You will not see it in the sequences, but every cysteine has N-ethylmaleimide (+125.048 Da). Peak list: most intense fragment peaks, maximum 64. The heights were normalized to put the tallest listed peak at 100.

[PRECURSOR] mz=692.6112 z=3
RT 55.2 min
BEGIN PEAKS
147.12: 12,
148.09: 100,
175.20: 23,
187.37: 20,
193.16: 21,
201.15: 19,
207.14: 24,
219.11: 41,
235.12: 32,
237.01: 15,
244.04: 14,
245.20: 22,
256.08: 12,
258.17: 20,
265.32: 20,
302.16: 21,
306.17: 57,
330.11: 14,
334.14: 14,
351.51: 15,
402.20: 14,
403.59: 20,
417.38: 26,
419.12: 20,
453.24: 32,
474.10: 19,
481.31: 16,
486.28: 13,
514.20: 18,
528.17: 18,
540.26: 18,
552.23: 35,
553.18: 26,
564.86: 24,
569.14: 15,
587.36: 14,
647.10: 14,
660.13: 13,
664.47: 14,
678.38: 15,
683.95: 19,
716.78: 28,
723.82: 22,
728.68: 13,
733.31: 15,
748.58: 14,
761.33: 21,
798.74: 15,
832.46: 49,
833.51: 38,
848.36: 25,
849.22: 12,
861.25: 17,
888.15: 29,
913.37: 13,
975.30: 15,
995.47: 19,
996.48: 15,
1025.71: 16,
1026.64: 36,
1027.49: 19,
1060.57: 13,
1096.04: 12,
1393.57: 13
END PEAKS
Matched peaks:
y(1): 148.09
y(2): 219.11
b(2): 235.12
b(3): 306.17
b(4): 419.12
b(13): 1393.57
y(2)-H2O: 201.15
b(6)-H2O: 587.36
b(14)-H2O++: 716.78
a(2): 207.14
Proposed sequence: YAALSVDGEDENEGEDYAE (90%)
Elemental formula: C86H122N20O40
Calculated mass: 2074.8127 Da
Precursor mass error: -0.5 ppm
Share of listed intensity explained: 25%
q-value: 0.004
From protein: Eukaryotic translation initiation factor 4B (EIF4B, P23588)
Location: 593-611
Order not shown by the fragments: Y1-A2, S5-E13, G14-Y17

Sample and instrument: Organisms in this study: Homo sapiens and Mus musculus. The sample: extract: in-gel tryptic digest. Protease: trypsin. The spectra come from Orbitrap Fusion Lumos, and fragmentation was by HCD. Expect fragment mass errors of up to 0.5 m/z.